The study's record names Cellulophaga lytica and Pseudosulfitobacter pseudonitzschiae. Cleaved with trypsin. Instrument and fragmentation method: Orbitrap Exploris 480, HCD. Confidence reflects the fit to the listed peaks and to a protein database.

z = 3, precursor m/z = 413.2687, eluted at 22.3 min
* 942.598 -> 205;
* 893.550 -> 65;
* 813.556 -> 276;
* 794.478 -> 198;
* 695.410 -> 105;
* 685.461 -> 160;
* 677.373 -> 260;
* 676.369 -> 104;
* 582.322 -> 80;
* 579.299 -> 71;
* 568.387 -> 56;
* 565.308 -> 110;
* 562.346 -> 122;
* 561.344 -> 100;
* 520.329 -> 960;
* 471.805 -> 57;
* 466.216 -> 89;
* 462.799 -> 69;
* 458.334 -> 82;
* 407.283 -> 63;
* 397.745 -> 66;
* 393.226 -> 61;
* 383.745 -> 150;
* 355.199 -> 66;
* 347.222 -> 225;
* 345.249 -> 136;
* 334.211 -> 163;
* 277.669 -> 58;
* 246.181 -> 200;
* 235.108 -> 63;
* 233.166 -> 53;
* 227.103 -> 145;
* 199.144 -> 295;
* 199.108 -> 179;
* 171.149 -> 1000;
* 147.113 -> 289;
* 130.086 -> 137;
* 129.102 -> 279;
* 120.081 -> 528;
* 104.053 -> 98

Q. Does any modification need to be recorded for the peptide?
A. None.

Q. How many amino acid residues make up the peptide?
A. 11 residues.

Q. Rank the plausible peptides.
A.
  VVPEKNLLVVK (prob. 99%)

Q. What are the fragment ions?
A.
171.15: a2
520.33: y9^2
199.14: b2
147.11: y1
129.10: y1-18
813.56: y7
347.22: y9^3
942.60: y8
246.18: y2
199.11: int. PE-28
685.46: y6
227.10: int. PE
130.09: y1-17
345.25: y3
695.41: int. PEKNLL
561.34: y10-17^2
458.33: y4
582.32: int. PEKNL
462.80: y8-18^2
355.20: int. PEK
893.55: b8
407.28: y7^2
471.81: y8^2